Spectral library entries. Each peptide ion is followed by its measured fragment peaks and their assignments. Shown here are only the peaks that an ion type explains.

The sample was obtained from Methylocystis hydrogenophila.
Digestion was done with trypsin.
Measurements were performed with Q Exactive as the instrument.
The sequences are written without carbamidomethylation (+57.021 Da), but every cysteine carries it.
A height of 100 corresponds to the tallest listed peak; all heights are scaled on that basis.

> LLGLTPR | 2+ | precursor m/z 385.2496
70.07 <8> = imm P
86.10 <100> = imm L/I
112.09 <1> = imm R-NH3
143.12 <1> = int LG-CO
171.11 <2> = int LG
175.12 <6> = y1
199.18 <50> = a2
227.18 <11> = b2
255.15 <7> = y2-NH3
272.17 <4> = y2
284.20 <3> = b3
328.71 <1> = y6^2+
356.19 <1> = y3-NH3
373.22 <4> = y3
486.30 <3> = y4
525.31 <2> = y5-H2O
543.33 <69> = y5
656.41 <11> = y6
Confidence: 0.99